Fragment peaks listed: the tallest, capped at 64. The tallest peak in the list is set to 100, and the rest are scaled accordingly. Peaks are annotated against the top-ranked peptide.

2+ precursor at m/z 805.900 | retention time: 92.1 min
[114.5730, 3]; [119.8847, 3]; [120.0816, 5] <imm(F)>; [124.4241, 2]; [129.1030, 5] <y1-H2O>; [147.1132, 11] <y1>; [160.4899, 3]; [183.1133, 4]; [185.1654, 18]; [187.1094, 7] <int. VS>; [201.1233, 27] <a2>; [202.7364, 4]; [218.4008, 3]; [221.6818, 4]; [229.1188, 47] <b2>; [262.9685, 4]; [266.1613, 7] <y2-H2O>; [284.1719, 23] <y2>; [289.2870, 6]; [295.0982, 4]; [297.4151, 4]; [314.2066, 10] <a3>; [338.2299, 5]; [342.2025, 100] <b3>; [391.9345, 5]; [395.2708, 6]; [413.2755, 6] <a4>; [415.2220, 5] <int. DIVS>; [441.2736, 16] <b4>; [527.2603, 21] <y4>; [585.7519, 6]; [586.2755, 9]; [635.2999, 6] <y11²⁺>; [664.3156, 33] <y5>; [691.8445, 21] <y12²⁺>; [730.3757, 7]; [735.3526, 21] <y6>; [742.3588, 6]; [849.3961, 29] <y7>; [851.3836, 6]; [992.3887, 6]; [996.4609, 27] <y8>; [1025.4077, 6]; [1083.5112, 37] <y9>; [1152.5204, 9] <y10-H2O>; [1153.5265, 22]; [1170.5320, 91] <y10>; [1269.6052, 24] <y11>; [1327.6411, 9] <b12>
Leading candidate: LDIVSSFNAHNEHK 99%
Modifications: none; Calculated monoisotopic mass: 1609.7849 Da; Bonds covered: 11 of 13; Observed mass: 1609.785 Da; Stretches of unproven order: L1-D2, N11-E12

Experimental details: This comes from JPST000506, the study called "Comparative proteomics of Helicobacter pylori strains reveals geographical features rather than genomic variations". Sample details: organism: Helicobacter pylori. Protein digestion was performed with trypsin.